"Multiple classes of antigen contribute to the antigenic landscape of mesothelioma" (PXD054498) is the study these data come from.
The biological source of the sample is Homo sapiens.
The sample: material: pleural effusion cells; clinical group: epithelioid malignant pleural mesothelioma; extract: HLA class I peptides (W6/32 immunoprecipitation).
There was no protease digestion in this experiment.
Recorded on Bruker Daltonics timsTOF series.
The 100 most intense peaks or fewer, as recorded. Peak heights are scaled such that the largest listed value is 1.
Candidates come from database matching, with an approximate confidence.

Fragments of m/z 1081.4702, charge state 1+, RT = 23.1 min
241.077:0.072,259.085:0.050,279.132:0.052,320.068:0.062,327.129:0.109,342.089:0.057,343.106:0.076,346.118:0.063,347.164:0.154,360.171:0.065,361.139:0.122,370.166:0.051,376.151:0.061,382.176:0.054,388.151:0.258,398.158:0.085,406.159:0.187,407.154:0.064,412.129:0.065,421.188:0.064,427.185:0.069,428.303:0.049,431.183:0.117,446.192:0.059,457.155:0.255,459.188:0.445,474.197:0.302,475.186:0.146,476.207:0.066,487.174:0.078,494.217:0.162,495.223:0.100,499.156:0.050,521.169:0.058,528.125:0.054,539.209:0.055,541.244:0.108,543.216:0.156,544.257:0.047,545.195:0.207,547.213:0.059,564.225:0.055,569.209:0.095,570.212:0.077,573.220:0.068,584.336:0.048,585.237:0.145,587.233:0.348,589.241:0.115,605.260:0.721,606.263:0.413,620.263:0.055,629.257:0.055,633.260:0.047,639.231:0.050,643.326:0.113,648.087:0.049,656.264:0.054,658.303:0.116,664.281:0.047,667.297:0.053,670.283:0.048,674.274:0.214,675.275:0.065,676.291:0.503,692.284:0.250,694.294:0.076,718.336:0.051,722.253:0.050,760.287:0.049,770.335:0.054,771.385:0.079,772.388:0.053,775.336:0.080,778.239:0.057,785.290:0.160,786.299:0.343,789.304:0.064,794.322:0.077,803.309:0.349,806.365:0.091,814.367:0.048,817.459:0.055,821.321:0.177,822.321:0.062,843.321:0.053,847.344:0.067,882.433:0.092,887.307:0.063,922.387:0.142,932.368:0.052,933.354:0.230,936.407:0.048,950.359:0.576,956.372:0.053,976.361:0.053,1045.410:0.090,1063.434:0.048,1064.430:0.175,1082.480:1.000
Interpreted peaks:
- 346.118: b3
- 347.164: int. KMS
- 476.207: int. KMSE
- 587.233: b5-H2O
- 605.260: b5
- 606.263: b5+i
- 664.281: a6
- 674.274: b6-H2O
- 675.275: b6-H2O+i
- 692.284: b6
- 718.336: y6-H2O
- 803.309: b7-H2O
- 821.321: b7
- 822.321: b7+i
- 950.359: b8
- 1063.434: parent-H2O
- 1064.430: parent-NH3
First choice: DETKMSEEI
Conf.: 75%
Also possible: EEFAQSEEL 15%